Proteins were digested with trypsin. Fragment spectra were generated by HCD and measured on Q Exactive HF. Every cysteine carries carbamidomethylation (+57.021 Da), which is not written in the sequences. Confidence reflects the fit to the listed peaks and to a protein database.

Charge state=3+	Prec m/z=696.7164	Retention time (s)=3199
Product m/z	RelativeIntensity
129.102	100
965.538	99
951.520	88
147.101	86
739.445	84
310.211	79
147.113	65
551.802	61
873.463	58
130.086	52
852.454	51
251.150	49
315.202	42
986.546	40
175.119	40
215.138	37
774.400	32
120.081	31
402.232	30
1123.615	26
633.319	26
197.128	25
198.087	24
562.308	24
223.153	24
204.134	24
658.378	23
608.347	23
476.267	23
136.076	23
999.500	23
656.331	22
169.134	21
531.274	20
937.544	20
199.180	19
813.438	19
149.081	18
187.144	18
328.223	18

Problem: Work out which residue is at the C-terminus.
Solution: Lysine [K].

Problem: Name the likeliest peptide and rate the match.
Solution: DSRPLSPVLHLVKDESPAK
Est. probability: 0.99
Other candidates: -

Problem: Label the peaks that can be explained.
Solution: y1-H2O 129.102 | b9 965.538 | PVL internal 310.211 | y1 147.113 | b10++ 551.802 | y8 873.463 | y1-NH3 130.086 | b8 852.454 | LH internal 251.150 | y3 315.202 | y9 986.546 | y7 774.400 | y4 402.232 | y10 1123.615 | PV internal 197.128 | y10++ 562.308 | LH-CO internal 223.153 | y18+++ 658.378 | b11++ 608.347 | b6 656.331 | PV-CO internal 169.134 | y5 531.274 | a9 937.544